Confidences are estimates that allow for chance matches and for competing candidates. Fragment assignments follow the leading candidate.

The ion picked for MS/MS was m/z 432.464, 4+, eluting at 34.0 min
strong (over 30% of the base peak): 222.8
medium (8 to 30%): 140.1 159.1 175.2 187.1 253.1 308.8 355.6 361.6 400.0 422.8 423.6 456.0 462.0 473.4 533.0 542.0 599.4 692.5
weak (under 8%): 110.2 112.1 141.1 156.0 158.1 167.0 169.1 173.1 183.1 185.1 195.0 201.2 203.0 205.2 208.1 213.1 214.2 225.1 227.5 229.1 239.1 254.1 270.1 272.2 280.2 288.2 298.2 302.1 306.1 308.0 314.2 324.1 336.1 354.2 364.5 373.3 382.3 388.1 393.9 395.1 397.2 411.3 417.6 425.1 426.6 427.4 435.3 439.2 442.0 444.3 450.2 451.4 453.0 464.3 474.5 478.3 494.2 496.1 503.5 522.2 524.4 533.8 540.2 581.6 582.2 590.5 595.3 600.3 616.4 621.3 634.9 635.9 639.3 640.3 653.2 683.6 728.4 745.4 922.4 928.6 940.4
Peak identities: 222.8 = y3 2+ | 473.4 = y8 2+ | 462.0 = y12 3+ | 542.0 = y9 2+ | 175.2 = y1 | 361.6 = y9 3+ | 599.4 = y10 2+ or y5-NH3 | 692.5 = y12 2+ | 422.8 = y7 2+ | 308.8 = y5 2+ | 400.0 = y10 3+ | 533.0 = y9-H2O 2+ | 423.6 = y11 3+ | 444.3 = y3 | 634.9 = y11 2+ | 213.1 = b2-H2O | 110.2 = immonium H | 728.4 = y6-NH3
Peptide candidates:
* ETIDADHTVEGDLRR (prob. 99%)
PTMs: none; Elemental formula: C70H115N23O28; Share of listed intensity explained: 55%; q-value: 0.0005; From protein: Small ribosomal subunit protein uS13 (rpsM, A0A7Y7QVQ8); Residues: 58-72

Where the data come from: The study's record names Rhizobium sp. Leaf68 and Sphingomonas sp. Leaf257. Proteins were proteolysed with trypsin. The measurements used Orbitrap Fusion as the mass spectrometer and HCD for fragmentation. Fragment tolerance: 0.5 m/z.